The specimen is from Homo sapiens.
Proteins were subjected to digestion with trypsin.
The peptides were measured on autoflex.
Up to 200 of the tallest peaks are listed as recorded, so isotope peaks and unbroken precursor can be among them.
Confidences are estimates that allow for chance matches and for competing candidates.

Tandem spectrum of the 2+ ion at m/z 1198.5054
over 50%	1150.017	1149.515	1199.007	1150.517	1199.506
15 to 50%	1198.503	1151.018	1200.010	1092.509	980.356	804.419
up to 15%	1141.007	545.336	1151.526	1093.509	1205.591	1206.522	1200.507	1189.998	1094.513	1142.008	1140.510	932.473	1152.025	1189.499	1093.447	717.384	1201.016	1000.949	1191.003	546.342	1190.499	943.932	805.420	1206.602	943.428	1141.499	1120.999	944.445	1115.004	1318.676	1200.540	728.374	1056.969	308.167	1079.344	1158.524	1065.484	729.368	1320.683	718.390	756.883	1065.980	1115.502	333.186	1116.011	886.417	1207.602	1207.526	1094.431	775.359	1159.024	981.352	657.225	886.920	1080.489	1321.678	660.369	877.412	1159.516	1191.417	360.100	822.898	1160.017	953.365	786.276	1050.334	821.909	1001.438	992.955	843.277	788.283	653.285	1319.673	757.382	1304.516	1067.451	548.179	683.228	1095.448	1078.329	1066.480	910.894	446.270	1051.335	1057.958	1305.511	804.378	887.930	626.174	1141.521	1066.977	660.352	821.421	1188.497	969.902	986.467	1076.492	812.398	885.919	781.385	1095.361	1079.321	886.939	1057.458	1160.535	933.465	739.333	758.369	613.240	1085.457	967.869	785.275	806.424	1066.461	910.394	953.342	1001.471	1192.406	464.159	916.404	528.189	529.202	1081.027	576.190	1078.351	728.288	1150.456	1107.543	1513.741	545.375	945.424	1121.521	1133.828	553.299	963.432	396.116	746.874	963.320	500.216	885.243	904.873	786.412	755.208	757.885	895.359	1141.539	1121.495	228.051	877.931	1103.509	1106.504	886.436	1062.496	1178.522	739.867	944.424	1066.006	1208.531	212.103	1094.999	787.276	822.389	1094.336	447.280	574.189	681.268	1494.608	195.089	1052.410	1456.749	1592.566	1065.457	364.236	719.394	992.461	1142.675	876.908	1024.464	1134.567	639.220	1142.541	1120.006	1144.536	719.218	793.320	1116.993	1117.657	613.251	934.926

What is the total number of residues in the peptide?
Number of residues: 21.

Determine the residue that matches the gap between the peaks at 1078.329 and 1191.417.
The spacing comes out at 113.088. That corresponds to leucine or isoleucine (L/I), residue mass 113.084.

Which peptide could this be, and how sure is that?
S[Phospho]VEDDEEGHLIC[Carbamidomethyl]QSGDVLSAR
Conf.: 0.99
Competing matches: nothing close

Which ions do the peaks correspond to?
prec-H3PO4++ iso1: 1150.02
prec-H3PO4++: 1149.52
prec++ iso1: 1199.01
prec-H3PO4++ iso2: 1150.52
prec++ iso2: 1199.51
prec++: 1198.50
prec-H3PO4++ iso3: 1151.02
prec++ iso3: 1200.01
y10: 1092.51
b9-H3PO4: 980.36
y8: 804.42
y5: 545.34
y10 iso1: 1093.51
y11: 1205.59
b11-H3PO4: 1206.52
prec-H2O++ iso1: 1190.00
y10 iso2: 1094.51
y9: 932.47
prec-H2O++: 1189.50
b10-H3PO4: 1093.45
y7: 717.38
y18++: 1000.95
prec-H2O++ iso3: 1191.00
y5 iso1: 546.34
prec-H2O++ iso2: 1190.50
y17++ iso1: 943.93
y8 iso1: 805.42
y11 iso1: 1206.60
y17++: 943.43
y20++: 1115.00
y12: 1318.68
y13++: 728.37
y19-NH3++: 1056.97
y19++: 1065.48
y7 iso1: 718.39
y14++: 756.88
y19++ iso1: 1065.98
y20++ iso1: 1115.50
y3: 333.19
y20++ iso2: 1116.01
y11 iso2: 1207.60
b11-H3PO4 iso1: 1207.53
b9-H3PO4 iso1: 981.35
b6-H3PO4: 657.23
y6: 660.37
y16-NH3++: 877.41
b10: 1191.42
EDD internal: 360.10
b7-H3PO4: 786.28
a9: 1050.33
b13-NH3++: 788.28
y12 iso1: 1319.67
y14++ iso1: 757.38
b11: 1304.52
b9: 1078.33
y19++ iso2: 1066.48
y4: 446.27
a9 iso1: 1051.34
b11 iso1: 1305.51
b5: 626.17
y19++ iso3: 1066.98
y15-H2O++: 812.40
y16++: 885.92
y8 iso2: 806.42
b5-H3PO4: 528.19
b3: 396.12
y8-H2O: 786.41
b6: 755.21
y14++ iso2: 757.89
y20-NH3++: 1106.50
b11-H3PO4 iso2: 1208.53
b7-H3PO4 iso1: 787.28
b13-H3PO4: 1494.61
GH internal: 195.09
b13: 1592.57
HLI internal: 364.24
y7 iso2: 719.39
y16-H2O++: 876.91
y17-NH3++: 934.93

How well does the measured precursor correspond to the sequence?
Since the calculated m/z is 1198.5072, the error works out to -1.5 ppm.

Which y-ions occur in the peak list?
y3, y4, y5, y6, y7, y8, y9, y10, y11, y12, y13, y14, y16, y17, y18, y19 and y20.